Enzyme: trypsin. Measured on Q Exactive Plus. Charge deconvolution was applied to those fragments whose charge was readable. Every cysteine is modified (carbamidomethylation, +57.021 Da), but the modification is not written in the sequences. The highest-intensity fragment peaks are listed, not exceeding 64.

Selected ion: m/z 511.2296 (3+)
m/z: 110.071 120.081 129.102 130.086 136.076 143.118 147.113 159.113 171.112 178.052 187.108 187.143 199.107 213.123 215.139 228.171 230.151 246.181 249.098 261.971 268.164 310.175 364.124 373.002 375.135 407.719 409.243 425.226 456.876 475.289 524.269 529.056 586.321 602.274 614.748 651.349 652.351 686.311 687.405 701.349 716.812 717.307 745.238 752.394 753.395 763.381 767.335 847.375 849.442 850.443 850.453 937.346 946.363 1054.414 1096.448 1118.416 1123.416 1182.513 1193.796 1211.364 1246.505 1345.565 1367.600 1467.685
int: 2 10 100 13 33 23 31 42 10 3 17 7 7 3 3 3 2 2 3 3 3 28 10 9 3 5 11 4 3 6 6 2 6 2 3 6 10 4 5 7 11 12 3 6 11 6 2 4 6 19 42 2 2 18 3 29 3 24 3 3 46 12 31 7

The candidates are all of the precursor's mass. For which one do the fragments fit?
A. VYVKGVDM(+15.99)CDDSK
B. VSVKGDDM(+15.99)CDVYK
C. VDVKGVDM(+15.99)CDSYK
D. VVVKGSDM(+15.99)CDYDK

Answer: B
Ion matches (b and y): 2 for A, 12 for B, 4 for C and 2 for D.

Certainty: 99%
Labelled peaks: 129.102 (y1-H2O); 130.086 (y1-NH3); 136.076 (Imm-Y); 147.113 (y1); 159.113 (a2); 187.108 (b2); 268.164 (b3-H2O); 310.175 (y2); 375.135 (int. CDV); 409.243 (y3); 524.269 (y4); 586.321 (b6); 614.748 (y10-H2O++); 701.349 (b7); 716.812 (y12++); 717.307 (y12++ 13C); 767.335 (y6-CH4SO); 946.363 (y7); 1054.414 (y9-CH4SO); 1118.416 (y9); 1182.513 (y10-CH4SO); 1246.505 (y10); 1345.565 (y11)